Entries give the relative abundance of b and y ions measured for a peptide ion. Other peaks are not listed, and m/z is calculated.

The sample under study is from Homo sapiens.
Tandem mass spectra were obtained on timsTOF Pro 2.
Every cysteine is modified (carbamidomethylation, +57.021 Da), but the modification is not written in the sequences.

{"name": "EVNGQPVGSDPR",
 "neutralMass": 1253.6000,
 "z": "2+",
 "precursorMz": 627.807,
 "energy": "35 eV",
 "peak_list": [[229.12,435,"b2"],[272.17,245,"y2"],[343.16,295,"b3"],[387.20,265,"y3"],[400.18,230,"b4"],[528.24,280,"b5"],[531.25,400,"y5"],[625.29,350,"b6"],[630.32,90,"y6"],[727.37,999,"y7"],[855.43,215,"y8"],[912.45,265,"y9"],[983.44,644,"b10"],[1026.50,240,"y10"],[1125.56,255,"y11"]]}

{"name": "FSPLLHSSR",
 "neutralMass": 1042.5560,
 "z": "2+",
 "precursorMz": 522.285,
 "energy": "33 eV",
 "peak_list": [[262.15,500,"y2"],[332.16,967,"b3"],[349.18,333,"y3"],[445.24,408,"b4"],[486.24,854,"y4"],[558.33,435,"b5"],[599.33,935,"y5"],[695.39,290,"b6"],[712.41,999,"y6"],[809.46,822,"y7"],[896.49,494,"y8"]]}

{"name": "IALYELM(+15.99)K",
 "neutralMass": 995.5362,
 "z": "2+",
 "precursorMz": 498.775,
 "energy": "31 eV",
 "peak_list": [[294.15,371,"y2"],[298.21,340,"b3"],[407.23,689,"y3"],[536.27,689,"y4"],[590.32,363,"b5"],[699.34,999,"y5"],[812.42,439,"y6"],[883.46,431,"y7"]]}

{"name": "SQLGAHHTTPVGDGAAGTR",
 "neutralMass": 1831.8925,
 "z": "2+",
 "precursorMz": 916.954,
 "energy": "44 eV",
 "peak_list": [[532.28,803,"y6"],[594.30,999,"b6"],[704.33,526,"y8"],[731.36,250,"b7"],[900.45,616,"y10"],[1001.50,80,"y11"],[1102.55,580,"y12"],[1239.61,401,"y13"]]}

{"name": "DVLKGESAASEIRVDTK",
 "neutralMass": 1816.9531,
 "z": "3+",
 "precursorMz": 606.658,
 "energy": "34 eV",
 "peak_list": [[248.16,373,"y2"],[328.19,670,"b3"],[474.26,892,"y8++"],[588.81,841,"y11++"],[618.36,373,"y5"],[642.35,487,"b6"],[681.85,999,"y13++"],[728.39,386,"b14++"],[731.44,386,"y6"],[745.89,487,"y14++"],[785.91,771,"b15++"],[800.41,354,"b8"],[802.44,386,"y15++"],[860.48,303,"y7"],[871.45,348,"b9"],[947.52,379,"y8"],[1018.55,639,"y9"],[1089.59,266,"y10"],[1362.69,310,"y13"]]}

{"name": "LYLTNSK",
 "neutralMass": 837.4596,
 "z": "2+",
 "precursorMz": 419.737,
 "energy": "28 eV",
 "peak_list": [[234.14,744,"y2"],[277.15,519,"b2"],[348.19,519,"y3"],[449.24,424,"y4"],[562.32,829,"y5"],[692.36,565,"b6"],[725.38,999,"y6"]]}

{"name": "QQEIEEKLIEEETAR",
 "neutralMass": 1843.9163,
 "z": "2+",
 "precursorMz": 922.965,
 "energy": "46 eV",
 "peak_list": [[257.12,999,"b2"],[386.17,385,"b3"],[476.25,688,"y4"],[734.33,584,"y6"],[757.34,340,"b6"],[847.42,570,"y7"],[960.50,259,"y8"],[1088.59,503,"y9"],[1240.64,385,"b10"],[1346.68,562,"y11"],[1369.68,67,"b11"],[1459.76,266,"y12"]]}

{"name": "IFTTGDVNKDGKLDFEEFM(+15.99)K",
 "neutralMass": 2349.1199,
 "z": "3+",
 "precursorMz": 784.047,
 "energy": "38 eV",
 "peak_list": [[261.16,467,"b2"],[362.21,706,"b3"],[441.22,513,"y3"],[570.26,376,"y4"],[630.30,605,"y10++"],[687.82,559,"y11++"],[699.30,367,"y5"],[808.88,92,"y13++"],[826.42,568,"b15++"],[846.37,678,"y6"],[858.42,623,"y14++"],[944.44,999,"y16++"],[961.40,614,"y7"],[994.97,825,"y17++"],[1045.49,550,"y18++"],[1074.48,752,"y8"],[1091.54,312,"b10"],[1102.51,623,"b19++"],[1119.03,431,"y19++"],[1504.76,82,"b14"]]}

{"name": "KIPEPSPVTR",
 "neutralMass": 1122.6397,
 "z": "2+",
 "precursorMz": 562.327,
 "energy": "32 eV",
 "peak_list": [[242.19,316,"b2"],[468.28,424,"b4"],[472.29,278,"y4"],[559.32,90,"y5"],[656.37,825,"y6"],[785.42,311,"y7"],[882.47,999,"y8"],[949.54,292,"b9"],[995.55,113,"y9"]]}